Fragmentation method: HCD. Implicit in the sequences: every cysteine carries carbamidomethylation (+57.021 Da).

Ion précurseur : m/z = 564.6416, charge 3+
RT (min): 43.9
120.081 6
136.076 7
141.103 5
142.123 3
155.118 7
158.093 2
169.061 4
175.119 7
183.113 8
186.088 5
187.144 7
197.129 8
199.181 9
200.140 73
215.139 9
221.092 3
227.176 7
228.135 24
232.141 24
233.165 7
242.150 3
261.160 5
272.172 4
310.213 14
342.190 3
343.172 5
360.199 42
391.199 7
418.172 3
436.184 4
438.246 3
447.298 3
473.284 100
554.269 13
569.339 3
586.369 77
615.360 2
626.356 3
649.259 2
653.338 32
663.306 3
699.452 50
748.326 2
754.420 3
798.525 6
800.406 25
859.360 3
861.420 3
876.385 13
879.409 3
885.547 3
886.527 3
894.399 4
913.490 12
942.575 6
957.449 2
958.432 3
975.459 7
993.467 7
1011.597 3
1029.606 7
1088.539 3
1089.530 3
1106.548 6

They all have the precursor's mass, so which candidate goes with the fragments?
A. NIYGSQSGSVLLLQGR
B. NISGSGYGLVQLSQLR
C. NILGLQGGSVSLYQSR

A: NIYGSQSGSVLLLQGR. For the b and y ions, the match counts are 16 for A, 2 for B and 2 for C.

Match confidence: almost certain
Peak identities: 473.28 y4; 586.37 y5; 200.14 a2; 699.45 y6; 360.20 y3; 228.14 b2; 232.14 y2; 876.39 b9-18; 199.18 internal-LL-28; 391.20 b3; 136.08 immonium Y; 1029.61 y10; 993.47 b10; 227.18 internal-LL; 175.12 y1; 975.46 b10-18; 942.58 y9; 1106.55 b11; 798.53 y7; 343.17 y3-17; 186.09 internal-QG; 894.40 b9; 436.18 internal-YGSQ; 242.15 internal-LQ; 663.31 b6; 569.34 y5-17; 1011.60 y10-18; 1089.53 b11-17; 342.19 y3-18; 885.55 y8; 1088.54 b11-18; 221.09 internal-YG; 158.09 y1-17